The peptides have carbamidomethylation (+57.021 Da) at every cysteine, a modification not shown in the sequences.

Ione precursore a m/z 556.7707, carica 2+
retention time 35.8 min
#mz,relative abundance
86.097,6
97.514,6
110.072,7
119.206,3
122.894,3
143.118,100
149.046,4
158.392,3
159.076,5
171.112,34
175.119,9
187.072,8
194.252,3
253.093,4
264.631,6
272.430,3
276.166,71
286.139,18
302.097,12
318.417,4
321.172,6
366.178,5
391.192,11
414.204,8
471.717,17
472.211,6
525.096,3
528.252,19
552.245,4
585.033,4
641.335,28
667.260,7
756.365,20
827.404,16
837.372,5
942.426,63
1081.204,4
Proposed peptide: AVDADLHDTR 99%
Mods: none
Formula: C45H73N15O18
Monoisotopic mass: 1111.5258 Da
Precursor error: +0.9 ppm
Order not fixed by the main ion series: A1-V2
Marked peaks: imm(L/I) = 86.097, imm(H) = 110.072, a2 = 143.118, internal DA-CO = 159.076, b2 = 171.112, y1 = 175.119, internal DA = 187.072, internal HD = 253.093, y2 = 276.166, b3 = 286.139, internal DAD = 302.097, y5++ = 321.172, internal DLH = 366.178, y3 = 391.192, y7++ = 414.204, y8++ = 471.717, y4 = 528.252, y5 = 641.335, y6 = 756.365, y7 = 827.404, b8 = 837.372, y8 = 942.426

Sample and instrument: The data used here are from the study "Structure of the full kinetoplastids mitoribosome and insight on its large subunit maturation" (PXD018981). Organisms in this study: Leishmania tarentolae and Trypanosoma cruzi cruzi. Digestion protease: trypsin. Acquisition was done on Q Exactive.